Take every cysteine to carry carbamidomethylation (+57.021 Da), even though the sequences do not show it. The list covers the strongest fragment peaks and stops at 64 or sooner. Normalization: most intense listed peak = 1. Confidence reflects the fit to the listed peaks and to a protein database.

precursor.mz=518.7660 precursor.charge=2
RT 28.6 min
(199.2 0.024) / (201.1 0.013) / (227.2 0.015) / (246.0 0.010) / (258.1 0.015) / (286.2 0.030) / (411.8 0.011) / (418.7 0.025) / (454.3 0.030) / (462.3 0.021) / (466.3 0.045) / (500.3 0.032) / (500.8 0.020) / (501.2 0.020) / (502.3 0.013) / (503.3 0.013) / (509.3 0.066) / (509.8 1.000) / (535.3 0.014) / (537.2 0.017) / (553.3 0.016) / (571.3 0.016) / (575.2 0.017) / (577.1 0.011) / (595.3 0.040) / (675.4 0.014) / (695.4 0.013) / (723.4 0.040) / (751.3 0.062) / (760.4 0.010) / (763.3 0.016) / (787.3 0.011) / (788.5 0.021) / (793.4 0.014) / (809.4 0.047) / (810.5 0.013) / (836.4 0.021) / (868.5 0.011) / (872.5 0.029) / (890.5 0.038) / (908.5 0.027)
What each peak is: y4 (466.3) | y5 (595.3) | y6 (723.4) | y7 (836.4) | y7++ (418.7) | y8++ (454.3) | b8-H2O (872.5) | a3 (286.2) | precursor-H2O++ (509.8)
Proposed peptide: EALKEFGDK
Estimated probability: 99%
Mods: none; Theoretical neutral mass: 1035.5237 Da; Precursor mass error: -6.0 ppm; Share of listed intensity explained: 66%; Cleavages seen: 5 of 8; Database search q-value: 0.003; Source protein: Geranylgeranyl diphosphate synthase (AB1Y20_020703, A0AB34JU98); Protein's organism: Prymnesium parvum; Stretches of unproven order: F6-K9

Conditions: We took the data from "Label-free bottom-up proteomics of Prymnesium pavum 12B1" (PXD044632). Species: Prymnesium parvum. Sample details: strain: 12B1; material: lyophilized cell pellet; extract: tryptic peptides (urea/SDS lysate). Proteolysis was carried out with trypsin. Acquisition details: instrument Orbitrap Fusion, fragmentation CID. MS2 resolution: low (0.5 m/z tolerance).